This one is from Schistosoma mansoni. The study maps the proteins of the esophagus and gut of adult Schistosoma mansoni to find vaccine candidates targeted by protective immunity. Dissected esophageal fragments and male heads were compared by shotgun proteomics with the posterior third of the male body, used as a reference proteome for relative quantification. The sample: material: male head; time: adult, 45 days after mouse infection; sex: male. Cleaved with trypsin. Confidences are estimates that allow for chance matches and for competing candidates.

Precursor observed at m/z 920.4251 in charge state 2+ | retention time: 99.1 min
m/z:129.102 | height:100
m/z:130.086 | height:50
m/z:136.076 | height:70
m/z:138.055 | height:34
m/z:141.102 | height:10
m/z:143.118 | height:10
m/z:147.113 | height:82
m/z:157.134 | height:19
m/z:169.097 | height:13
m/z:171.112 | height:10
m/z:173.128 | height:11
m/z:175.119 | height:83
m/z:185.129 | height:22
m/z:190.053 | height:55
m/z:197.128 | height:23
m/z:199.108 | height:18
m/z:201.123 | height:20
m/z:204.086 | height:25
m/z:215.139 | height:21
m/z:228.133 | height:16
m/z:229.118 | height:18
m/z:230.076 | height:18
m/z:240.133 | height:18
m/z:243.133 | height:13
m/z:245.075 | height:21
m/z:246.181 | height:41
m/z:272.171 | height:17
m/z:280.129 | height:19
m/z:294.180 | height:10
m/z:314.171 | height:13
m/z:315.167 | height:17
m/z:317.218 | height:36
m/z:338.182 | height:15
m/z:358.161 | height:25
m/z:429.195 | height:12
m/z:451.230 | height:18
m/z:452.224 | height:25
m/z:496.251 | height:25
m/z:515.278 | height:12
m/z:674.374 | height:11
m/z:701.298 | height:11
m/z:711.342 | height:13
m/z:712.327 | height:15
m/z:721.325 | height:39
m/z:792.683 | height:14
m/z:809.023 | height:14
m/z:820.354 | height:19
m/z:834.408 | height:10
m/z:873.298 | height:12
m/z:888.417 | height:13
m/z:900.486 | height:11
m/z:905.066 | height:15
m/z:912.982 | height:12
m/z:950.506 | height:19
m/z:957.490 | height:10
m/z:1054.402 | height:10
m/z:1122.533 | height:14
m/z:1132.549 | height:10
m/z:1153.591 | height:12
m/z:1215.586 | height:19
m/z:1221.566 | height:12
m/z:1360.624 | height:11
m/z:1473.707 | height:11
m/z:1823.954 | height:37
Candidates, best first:
- [Acetyl]-M[Oxidation]NDNNDKYLDEIAVK: strong, 90%
Calculated monoisotopic mass: 1838.8356 Da
Precursor error: +0.0 ppm
Bonds covered: 5 of 14
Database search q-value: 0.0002
Stretches of unproven order: N2-L9, D10-I12
Peak assignments:
m/z:129.102 | height:100 | ann:y1-H2O
m/z:130.086 | height:50 | ann:y1-NH3
m/z:136.076 | height:70 | ann:imm. Y
m/z:138.055 | height:34 | ann:?
m/z:141.102 | height:10 | ann:?
m/z:143.118 | height:10 | ann:?
m/z:147.113 | height:82 | ann:y1
m/z:157.134 | height:19 | ann:?
m/z:169.097 | height:13 | ann:?
m/z:171.112 | height:10 | ann:?
m/z:173.128 | height:11 | ann:?
m/z:175.119 | height:83 | ann:?
m/z:185.129 | height:22 | ann:?
m/z:190.053 | height:55 | ann:b1
m/z:197.128 | height:23 | ann:?
m/z:199.108 | height:18 | ann:?
m/z:201.123 | height:20 | ann:?
m/z:204.086 | height:25 | ann:?
m/z:215.139 | height:21 | ann:?
m/z:228.133 | height:16 | ann:?
m/z:229.118 | height:18 | ann:?
m/z:230.076 | height:18 | ann:?
m/z:240.133 | height:18 | ann:?
m/z:243.133 | height:13 | ann:?
m/z:245.075 | height:21 | ann:?
m/z:246.181 | height:41 | ann:y2
m/z:272.171 | height:17 | ann:?
m/z:280.129 | height:19 | ann:?
m/z:294.180 | height:10 | ann:?
m/z:314.171 | height:13 | ann:internal EIA
m/z:315.167 | height:17 | ann:?
m/z:317.218 | height:36 | ann:y3
m/z:338.182 | height:15 | ann:?
m/z:358.161 | height:25 | ann:internal LDE
m/z:429.195 | height:12 | ann:internal DEIA
m/z:451.230 | height:18 | ann:?
m/z:452.224 | height:25 | ann:?
m/z:496.251 | height:25 | ann:?
m/z:515.278 | height:12 | ann:?
m/z:674.374 | height:11 | ann:y6
m/z:701.298 | height:11 | ann:?
m/z:711.342 | height:13 | ann:?
m/z:712.327 | height:15 | ann:?
m/z:721.325 | height:39 | ann:?
m/z:792.683 | height:14 | ann:?
m/z:809.023 | height:14 | ann:?
m/z:820.354 | height:19 | ann:?
m/z:834.408 | height:10 | ann:?
m/z:873.298 | height:12 | ann:b7-NH3
m/z:888.417 | height:13 | ann:?
m/z:900.486 | height:11 | ann:?
m/z:905.066 | height:15 | ann:?
m/z:912.982 | height:12 | ann:?
m/z:950.506 | height:19 | ann:?
m/z:957.490 | height:10 | ann:?
m/z:1054.402 | height:10 | ann:?
m/z:1122.533 | height:14 | ann:?
m/z:1132.549 | height:10 | ann:?
m/z:1153.591 | height:12 | ann:?
m/z:1215.586 | height:19 | ann:?
m/z:1221.566 | height:12 | ann:?
m/z:1360.624 | height:11 | ann:?
m/z:1473.707 | height:11 | ann:?
m/z:1823.954 | height:37 | ann:?